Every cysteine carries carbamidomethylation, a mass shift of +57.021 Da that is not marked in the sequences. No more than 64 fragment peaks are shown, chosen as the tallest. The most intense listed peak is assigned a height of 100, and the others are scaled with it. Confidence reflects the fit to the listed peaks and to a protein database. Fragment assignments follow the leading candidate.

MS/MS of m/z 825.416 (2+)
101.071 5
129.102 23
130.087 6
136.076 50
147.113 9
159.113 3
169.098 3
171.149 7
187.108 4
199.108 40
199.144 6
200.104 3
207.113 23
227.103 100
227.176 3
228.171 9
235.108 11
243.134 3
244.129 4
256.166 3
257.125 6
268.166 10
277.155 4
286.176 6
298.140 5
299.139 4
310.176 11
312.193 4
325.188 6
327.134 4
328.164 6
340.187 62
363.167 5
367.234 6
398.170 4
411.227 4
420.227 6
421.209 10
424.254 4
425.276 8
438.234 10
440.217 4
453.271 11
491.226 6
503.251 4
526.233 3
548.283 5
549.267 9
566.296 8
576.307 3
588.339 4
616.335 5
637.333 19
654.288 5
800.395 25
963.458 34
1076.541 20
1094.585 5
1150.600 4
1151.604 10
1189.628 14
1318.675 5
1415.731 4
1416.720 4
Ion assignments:
| m/z | ion |
|---|---|
| 101.07 | immonium Q |
| 129.10 | y1-H2O |
| 130.09 | y1-NH3 |
| 136.08 | immonium Y |
| 147.11 | y1 |
| 207.11 | a2 |
| 235.11 | b2 |
| 298.14 | internal APE |
| 310.18 | y2 |
| 328.16 | internal AQQ |
| 340.19 | internal PEL |
| 363.17 | internal YAQ |
| 398.17 | internal YYA |
| 411.23 | internal APEL |
| 420.23 | y3-H2O |
| 421.21 | y3-NH3 |
| 438.23 | y3 |
| 440.22 | internal LYY |
| 453.27 | internal PELL |
| 491.23 | internal YAQQ |
| 526.23 | internal YYAQ |
| 548.28 | y4-H2O |
| 549.27 | y4-NH3 |
| 566.30 | y4 |
| 616.34 | internal PELLY |
| 637.33 | y5 |
| 800.40 | y6 |
| 963.46 | y7 |
| 1076.54 | y8 |
| 1189.63 | y9 |
| 1318.68 | y10 |
| 1415.73 | y11 |
Best match: YAPELLYYAQQYK
Estimated probability: 0.99
Modifications: none; Calculated monoisotopic mass: 1648.8137 Da; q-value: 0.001; Protein: Albumin (ALB, P49822); Residues: 174-186; Taxon: Canis lupus; Precursor neutral mass: 1648.817 Da; Residues the ladder does not order: Y1-A2

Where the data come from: Material from Canis lupus familiaris was analysed. Sample details: material: serum; extract: SCX elution 100 mM NH4HCO3. The digesting enzyme was trypsin. What were the spectra measured on? Q Exactive.